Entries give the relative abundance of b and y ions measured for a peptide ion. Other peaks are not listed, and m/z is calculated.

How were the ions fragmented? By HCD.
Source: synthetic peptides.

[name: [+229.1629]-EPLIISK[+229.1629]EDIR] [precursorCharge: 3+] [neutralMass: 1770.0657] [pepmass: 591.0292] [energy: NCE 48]
# ProductMz, height, Annotation
175.119, 49, y1
288.203, 100, y2
359.213, 33, b1
403.230, 3, y3
456.266, 10, b2
569.350, 15, b3
682.434, 5, b4
706.937, 1, y10 2+
795.518, 1, b5
1089.646, 1, y7

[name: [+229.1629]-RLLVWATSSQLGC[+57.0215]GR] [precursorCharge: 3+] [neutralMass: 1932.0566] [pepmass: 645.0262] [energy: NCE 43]
# ProductMz, height, Annotation
175.119, 92, y1
193.639, 42, b1 2+
232.140, 29, y2
250.181, 30, b2 2+
306.723, 55, b3 2+
356.258, 58, b4 2+
386.271, 58, b1
392.171, 16, y3
449.193, 100, y4
449.297, 81, b5 2+
484.816, 51, b6 2+
499.355, 19, b2
535.340, 25, b7 2+
562.277, 61, y5
578.856, 15, b8 2+
612.439, 45, b3
622.372, 9, b9 2+
686.401, 9, b10 2+
690.335, 23, y6
711.508, 53, b4
777.367, 44, y7
864.399, 46, y8
897.587, 15, b5
965.447, 33, y9
968.624, 9, b6
1036.484, 23, y10
1222.563, 6, y11

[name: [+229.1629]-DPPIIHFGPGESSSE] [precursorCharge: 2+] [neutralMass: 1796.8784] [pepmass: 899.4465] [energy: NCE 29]
# ProductMz, height, Annotation
345.197, 100, b1
442.250, 4, b2
525.303, 8, b7 2+
553.813, 11, b8 2+
630.851, 9, b10 2+
652.387, 17, b4
692.273, 21, y7
695.372, 31, b11 2+
727.352, 5, y14 2+
738.888, 13, b12 2+
749.295, 28, y8
765.471, 34, b5
782.404, 9, b13 2+
825.920, 10, b14 2+
896.363, 16, y9
902.530, 34, b6
1033.422, 16, y10
1049.598, 18, b7
1106.620, 11, b8
1146.506, 3, y11
1453.696, 38, y14

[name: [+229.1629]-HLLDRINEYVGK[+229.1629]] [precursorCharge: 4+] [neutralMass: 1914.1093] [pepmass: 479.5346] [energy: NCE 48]
# ProductMz, height, Annotation
184.118, 5, b1 2+
240.660, 2, b2 2+
288.847, 4, b5 3+
297.202, 1, b3 2+
354.716, 4, b4 2+
364.556, 1, b7 3+
367.229, 47, b1
376.276, 18, y1
432.766, 18, b5 2+
433.297, 100, y2
480.313, 17, b2
489.308, 3, b6 2+
532.366, 18, y3
546.330, 20, b7 2+
593.397, 5, b3
610.851, 9, b8 2+
708.424, 9, b4

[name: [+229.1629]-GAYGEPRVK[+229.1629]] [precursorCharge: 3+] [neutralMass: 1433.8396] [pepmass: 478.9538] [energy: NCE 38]
# ProductMz, height, Annotation
287.192, 1, b1
358.229, 8, b2
364.753, 100, y4 2+
376.276, 16, y1
457.785, 2, y6 2+
475.344, 12, y2
480.759, 3, b7 2+
521.292, 6, b3
539.316, 4, y7 2+
574.835, 1, y8 2+
578.314, 15, b4
707.356, 34, b5

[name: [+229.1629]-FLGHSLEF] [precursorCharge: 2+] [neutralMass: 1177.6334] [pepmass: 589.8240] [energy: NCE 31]
# ProductMz, height, Annotation
166.086, 37, y1
295.129, 2, y2
342.705, 50, b4 2+
386.221, 100, b5 2+
442.763, 20, b6 2+
490.323, 6, b2
507.285, 47, b7 2+
547.344, 45, b3
684.403, 24, b4
771.435, 21, b5
884.519, 4, b6

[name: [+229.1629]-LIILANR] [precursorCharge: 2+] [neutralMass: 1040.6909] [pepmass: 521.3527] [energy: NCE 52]
# ProductMz, height, Annotation
175.119, 66, y1
289.162, 8, y2
343.254, 100, b1
360.199, 11, y3
456.338, 100, b2
473.283, 8, y4
569.422, 49, b3
586.367, 10, y5
682.506, 7, b4
699.451, 5, y6

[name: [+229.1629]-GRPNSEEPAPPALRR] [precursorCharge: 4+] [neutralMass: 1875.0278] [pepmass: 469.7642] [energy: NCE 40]
# ProductMz, height, Annotation
175.119, 34, y1
222.150, 3, b2 2+
222.656, 1, y3 2+
258.174, 1, y4 2+
287.192, 1, b1
293.184, 1, y8 3+
306.701, 19, y5 2+
327.698, 3, b4 2+
331.220, 1, y2
355.227, 34, y6 2+
371.214, 5, b5 2+
390.746, 4, y7 2+
435.735, 41, b6 2+
439.272, 13, y8 2+
443.293, 1, b2
444.304, 2, y3
500.256, 100, b7 2+
503.793, 2, y9 2+
515.341, 6, y4
548.783, 51, b8 2+
568.315, 1, y10 2+
584.301, 28, b9 2+
611.831, 1, y11 2+
612.394, 25, y5
709.447, 9, y6
717.378, 2, y13 2+
780.484, 2, y7
870.463, 3, b6
877.537, 1, y8
999.506, 7, b7
1167.596, 1, b9

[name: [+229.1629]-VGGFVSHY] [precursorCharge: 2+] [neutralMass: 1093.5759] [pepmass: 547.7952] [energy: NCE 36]
# ProductMz, height, Annotation
182.081, 2, y1
319.140, 34, y2
329.239, 12, b1
386.260, 4, b2
406.172, 10, y3
443.282, 22, b3
457.258, 5, b7 2+
505.241, 1, y4
590.350, 95, b4
689.418, 73, b5
766.352, 3, y7
776.450, 100, b6

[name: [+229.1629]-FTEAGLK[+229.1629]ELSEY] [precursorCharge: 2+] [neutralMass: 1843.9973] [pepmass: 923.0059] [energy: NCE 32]
# ProductMz, height, Annotation
182.081, 1, y1
377.239, 47, b1
398.156, 1, y3
478.286, 22, b2
603.368, 38, b7 2+
607.329, 50, b3
667.890, 100, b8 2+
678.366, 26, b4
724.432, 74, b9 2+
735.387, 21, b5
767.948, 50, b10 2+
832.469, 81, b11 2+
848.472, 18, b6
997.540, 15, y6
1110.624, 5, y7
1167.646, 18, y8
1205.729, 2, b7
1238.683, 20, y9
1334.772, 3, b8
1367.726, 10, y10
1468.773, 17, y11

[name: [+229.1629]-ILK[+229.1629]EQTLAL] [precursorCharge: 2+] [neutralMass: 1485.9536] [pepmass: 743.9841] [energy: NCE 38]
# ProductMz, height, Annotation
132.102, 2, y1
203.139, 3, y2
343.254, 21, b1
456.338, 9, b2
471.823, 21, b4 2+
535.852, 47, b5 2+
586.376, 100, b6 2+
642.918, 71, b7 2+
678.437, 58, b8 2+
813.596, 2, b3
1031.630, 5, y7
1070.697, 3, b5
1144.714, 9, y8
1171.745, 2, b6

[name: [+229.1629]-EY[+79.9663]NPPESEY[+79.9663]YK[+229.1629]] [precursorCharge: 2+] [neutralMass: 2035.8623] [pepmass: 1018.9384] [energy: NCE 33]
# ProductMz, height, Annotation
359.213, 23, b1
376.276, 30, y1
539.339, 13, y2
602.242, 20, b2
661.299, 16, y8 2+
716.285, 100, b3
782.369, 12, y3
813.338, 14, b4
910.391, 1, b5
911.411, 4, y4
998.443, 16, y5
1039.433, 15, b6
1127.486, 3, y6
1224.539, 16, y7
1255.508, 4, b8
1321.591, 46, y8
1435.634, 4, y9
1498.538, 2, b9
1661.601, 4, b10
1678.664, 2, y10